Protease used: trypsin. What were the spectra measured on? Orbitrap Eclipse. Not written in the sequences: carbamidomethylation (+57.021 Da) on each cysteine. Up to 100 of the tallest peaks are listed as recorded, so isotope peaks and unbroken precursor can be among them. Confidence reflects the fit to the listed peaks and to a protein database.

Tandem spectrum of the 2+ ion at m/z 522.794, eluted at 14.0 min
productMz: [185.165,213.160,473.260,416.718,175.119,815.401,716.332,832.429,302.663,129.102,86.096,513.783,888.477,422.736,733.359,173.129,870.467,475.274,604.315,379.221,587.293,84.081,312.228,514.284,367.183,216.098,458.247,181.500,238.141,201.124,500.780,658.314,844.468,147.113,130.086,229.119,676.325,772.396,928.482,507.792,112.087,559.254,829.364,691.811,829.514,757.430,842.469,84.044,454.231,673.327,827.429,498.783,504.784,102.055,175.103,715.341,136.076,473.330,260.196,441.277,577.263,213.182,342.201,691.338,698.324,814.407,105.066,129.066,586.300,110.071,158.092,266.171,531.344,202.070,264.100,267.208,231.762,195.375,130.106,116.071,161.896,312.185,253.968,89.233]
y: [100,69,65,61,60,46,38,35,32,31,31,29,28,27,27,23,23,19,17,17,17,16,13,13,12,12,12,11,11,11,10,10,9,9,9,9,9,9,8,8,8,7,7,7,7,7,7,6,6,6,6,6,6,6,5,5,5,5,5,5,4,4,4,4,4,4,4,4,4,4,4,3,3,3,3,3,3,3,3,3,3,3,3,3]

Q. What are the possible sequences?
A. VLVEEGSRR
Probability correct: 99%

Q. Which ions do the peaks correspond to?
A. 84.044 = imm(E-H2O); 86.096 = imm(L/I); 102.055 = imm(E); 112.087 = imm(R-NH3); 158.092 = y1-NH3; 175.119 = y1; 185.165 = a2; 201.124 = internal VE-CO; 213.160 = b2; 229.119 = internal VE; 238.141 = y4^2; 302.663 = y5^2; 312.228 = b3; 342.201 = internal LVE; 367.183 = y6^2; 416.718 = y7^2; 458.247 = y4-NH3; 473.260 = y8^2; 475.274 = y4; 513.783 = precursor-H2O^2; 514.284 = precursor-H2O^2 iso1; 587.293 = y5-NH3; 604.315 = y5; 716.332 = y6-NH3; 733.359 = y6; 815.401 = y7-NH3; 832.429 = y7; 842.469 = a8; 870.467 = b8; 928.482 = y8-NH3

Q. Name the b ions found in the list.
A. b2, b3 and b8.

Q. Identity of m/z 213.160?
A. At m/z 213.160 the ion is b2, which denotes the first 2 residues (VL), charge 1+.

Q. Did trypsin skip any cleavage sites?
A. 1, C-terminal to R8.